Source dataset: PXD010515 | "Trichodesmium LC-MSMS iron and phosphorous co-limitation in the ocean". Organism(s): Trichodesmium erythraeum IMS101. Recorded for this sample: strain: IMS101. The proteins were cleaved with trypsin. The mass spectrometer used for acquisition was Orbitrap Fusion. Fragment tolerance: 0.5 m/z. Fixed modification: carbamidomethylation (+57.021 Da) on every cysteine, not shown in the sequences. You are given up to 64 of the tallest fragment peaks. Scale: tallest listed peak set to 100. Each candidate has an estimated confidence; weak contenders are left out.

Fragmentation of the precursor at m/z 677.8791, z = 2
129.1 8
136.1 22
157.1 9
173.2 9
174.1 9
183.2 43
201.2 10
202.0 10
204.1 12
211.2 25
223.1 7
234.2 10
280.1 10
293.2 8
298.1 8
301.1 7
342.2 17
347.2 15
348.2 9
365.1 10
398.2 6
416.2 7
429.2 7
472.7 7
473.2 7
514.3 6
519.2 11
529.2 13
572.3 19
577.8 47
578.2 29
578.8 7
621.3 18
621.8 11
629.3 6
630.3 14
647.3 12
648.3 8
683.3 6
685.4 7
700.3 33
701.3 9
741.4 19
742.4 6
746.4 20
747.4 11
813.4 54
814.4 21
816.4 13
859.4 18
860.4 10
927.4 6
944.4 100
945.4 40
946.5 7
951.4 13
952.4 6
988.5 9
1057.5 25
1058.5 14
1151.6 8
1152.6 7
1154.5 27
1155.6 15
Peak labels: y(1)-H2O (129.1); a(2) (173.2); b(2)-H2O (183.2); b(2) (201.2); y(2) (204.1); b(3)-H2O (280.1); b(3) (298.1); y(3)-H2O (301.1); y(4) (416.2); y(8)++ (473.2); a(5) (514.3); y(9)++ (529.2); y(5) (572.3); y(10)++ (577.8); y(11)++ (621.3); y(6)-NH3 (683.3); y(6) (700.3); y(6) M+1 (701.3); y(7) (813.4); y(7) M+1 (814.4); y(8)-NH3 (927.4); y(8) (944.4); y(8) M+1 (945.4); y(9) (1057.5); y(9) M+1 (1058.5); b(10) (1151.6); b(10) M+1 (1152.6); y(10) (1154.5); y(10) M+1 (1155.6)
Possible peptides: {"ISPIMIQRPDGK": "99%"}
PTMs: none | Theoretical neutral mass: 1353.7439 Da | Intensity explained: 59% | Bond coverage: 9 of 11 | Protein: Carboxysome assembly protein CcmM (Tery_3849, Q10XY3) | Organism: Trichodesmium erythraeum | Neutral mass: 1353.744 Da | Stretches of unproven order: P9-D10, G11-K12